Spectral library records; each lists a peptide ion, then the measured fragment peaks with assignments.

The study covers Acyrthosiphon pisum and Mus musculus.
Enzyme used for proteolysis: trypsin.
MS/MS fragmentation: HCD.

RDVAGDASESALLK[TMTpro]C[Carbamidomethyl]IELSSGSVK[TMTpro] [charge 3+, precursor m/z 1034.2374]
1473.786,999
614.290,424 "b6"
1473.286,290
451.320,222 "y1"
230.170,208
1061.055,195
868.506,181 "y6"
1028.897,166
1464.780,142
859.976,131 "b14 2+ isotope"
1437.266,126
939.991,115
781.474,114 "y5"
114.990,105
981.591,98 "y7"
694.442,94 "y4"
1117.597,92
1110.634,82 "y8"
996.534,80
859.475,80 "b14 2+"
305.214,77 "cleaved tag"
1060.554,68 "b17 2+"
272.135,67 "b2"
901.401,64 "b9"
1277.157,59
1244.706,59
1286.643,57 "b13 isotope"
1326.692,55
1173.557,53 "b12 isotope"
1285.639,52 "b13"
1436.766,52
1172.556,52 "b12"
939.490,51 "b15 2+"
637.421,51 "y3"
1399.745,50
550.389,50 "y2"
1384.751,48 "y10 isotope"
174.153,43
1161.112,43
909.030,41
597.263,40 "b6-NH3"
1383.747,39 "y10"
925.994,37
1059.471,37 "b11"
115.027,37
388.288,37
1456.272,37
983.038,37
1464.281,35 "y23-NH3 2+"
1487.787,35
1276.657,34
1428.262,33
996.033,32 "b16 2+"
1028.564,32 "precursor-NH3 3+"
163.812,31
163.756,31
1047.057,31
1144.559,30 "a12"
894.487,30
178.053,29
1152.608,29
1257.644,28 "a13"
1317.686,27
1223.722,27 "y9"
Match probability: 99%